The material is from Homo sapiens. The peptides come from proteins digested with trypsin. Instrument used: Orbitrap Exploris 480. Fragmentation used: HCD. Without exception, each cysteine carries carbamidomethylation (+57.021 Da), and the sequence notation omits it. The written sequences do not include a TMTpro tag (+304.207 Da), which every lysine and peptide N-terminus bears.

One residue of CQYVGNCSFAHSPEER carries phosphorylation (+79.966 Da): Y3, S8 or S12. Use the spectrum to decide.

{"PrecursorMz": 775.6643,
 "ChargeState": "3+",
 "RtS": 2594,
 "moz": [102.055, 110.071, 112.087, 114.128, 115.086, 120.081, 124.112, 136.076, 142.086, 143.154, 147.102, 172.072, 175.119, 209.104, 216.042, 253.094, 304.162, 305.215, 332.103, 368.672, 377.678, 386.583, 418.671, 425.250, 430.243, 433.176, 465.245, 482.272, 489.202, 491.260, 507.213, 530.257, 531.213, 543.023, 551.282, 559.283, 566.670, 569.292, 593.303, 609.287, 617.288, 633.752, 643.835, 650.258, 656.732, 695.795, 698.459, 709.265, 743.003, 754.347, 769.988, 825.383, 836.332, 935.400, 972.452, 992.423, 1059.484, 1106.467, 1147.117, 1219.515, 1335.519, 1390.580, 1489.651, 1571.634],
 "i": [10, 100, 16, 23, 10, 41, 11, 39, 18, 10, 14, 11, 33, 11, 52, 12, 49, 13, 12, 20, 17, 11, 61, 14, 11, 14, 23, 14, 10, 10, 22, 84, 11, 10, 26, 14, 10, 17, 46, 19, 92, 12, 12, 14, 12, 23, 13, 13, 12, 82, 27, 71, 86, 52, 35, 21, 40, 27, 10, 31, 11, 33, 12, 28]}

The location is Y3: CQY[+79.9663]VGNCSFAHSPEER. With the modification on Y3 there is a fit to b_3 at 836.332, b_4 at 935.400 and y_9 at 1059.484; with it on S8 there is not. The signal assigned to y_5 at 617.288, y_6 at 754.347 and b_3 at 836.332 is compatible with Y3 and not with S12.

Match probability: 99%
Marked peaks: 102.06 -> imm(E); 110.07 -> imm(H); 112.09 -> imm(R-17); 120.08 -> imm(F); 136.08 -> imm(Y); 172.07 -> internal GN; 175.12 -> y_1; 209.10 -> internal AH; 216.04 -> imm(Y(ph)); 304.16 -> y_2; 305.22 -> cleaved tag; 332.10 -> internal GNC; 368.67 -> y_6-18^2; 377.68 -> y_6^2; 465.25 -> b_1; 530.26 -> y_4; 593.30 -> b_2; 617.29 -> y_5; 695.80 -> y_12^2; 743.00 -> precursor-98^3; 754.35 -> y_6; 769.99 -> precursor-17^3; 825.38 -> y_7; 836.33 -> b_3; 935.40 -> b_4; 972.45 -> y_8; 992.42 -> b_5; 1059.48 -> y_9; 1106.47 -> b_6; 1219.52 -> y_10; 1335.52 -> b_8-18; 1390.58 -> y_12; 1489.65 -> y_13; 1571.63 -> b_10